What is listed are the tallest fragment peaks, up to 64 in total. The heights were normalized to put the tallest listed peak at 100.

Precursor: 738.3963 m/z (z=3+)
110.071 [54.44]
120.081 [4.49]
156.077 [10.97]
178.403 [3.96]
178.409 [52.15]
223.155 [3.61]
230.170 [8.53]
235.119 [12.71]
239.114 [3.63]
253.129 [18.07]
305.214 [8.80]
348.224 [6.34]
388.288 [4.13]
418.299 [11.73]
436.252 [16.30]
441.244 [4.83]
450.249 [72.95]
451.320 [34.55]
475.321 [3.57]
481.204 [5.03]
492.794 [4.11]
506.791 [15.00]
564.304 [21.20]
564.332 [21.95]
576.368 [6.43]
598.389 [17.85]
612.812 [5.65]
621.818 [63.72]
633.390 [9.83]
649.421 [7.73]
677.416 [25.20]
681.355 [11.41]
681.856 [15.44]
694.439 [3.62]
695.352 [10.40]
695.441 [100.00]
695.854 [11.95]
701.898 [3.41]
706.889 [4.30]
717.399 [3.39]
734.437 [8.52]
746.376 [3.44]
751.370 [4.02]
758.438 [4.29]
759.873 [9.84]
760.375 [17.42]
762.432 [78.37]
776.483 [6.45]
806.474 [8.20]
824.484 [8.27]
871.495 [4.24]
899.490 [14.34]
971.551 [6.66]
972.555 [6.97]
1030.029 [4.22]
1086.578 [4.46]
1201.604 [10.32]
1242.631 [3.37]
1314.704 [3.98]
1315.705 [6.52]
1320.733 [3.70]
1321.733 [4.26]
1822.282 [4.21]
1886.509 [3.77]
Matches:
  [TMTpro]-IGTGEHIDDFEPFK[TMTpro] (confident, 99%)
Calculated monoisotopic mass: 2212.1661 Da; Mass error: +0.4 ppm; Bond coverage: 13 of 13; Protein: Signal recognition particle subunit SRP54 (SRP54, P61011); Termini: one end was not made by the enzyme; Stretches of unproven order: none
What each peak is: 110.071 immonium H, 120.081 immonium F, 305.214 whole tag, 348.224 y3(2+), 418.299 b1, 441.244 b6-H2O(2+), 450.249 b6(2+), 451.320 y1, 475.321 b2, 481.204 HIDD internal, 506.791 b7(2+), 564.304 b8(2+), 576.368 b3, 598.389 y2, 612.812 b9-H2O(2+), 621.818 b9(2+), 633.390 b4, 695.352 b10(2+), 695.441 y3, 695.854 b10(2+) 13C, 734.437 a5, 759.873 b11(2+), 760.375 b11(2+) 13C, 762.432 b5, 806.474 y4-H2O, 824.484 y4, 871.495 a6, 899.490 b6, 971.551 y5, 972.555 y5 13C, 1086.578 y6, 1201.604 y7, 1242.631 b9

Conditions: This sample is of Homo sapiens origin. The digestion used trypsin. The instrument in this experiment was Orbitrap Fusion Lumos; ions were fragmented by HCD.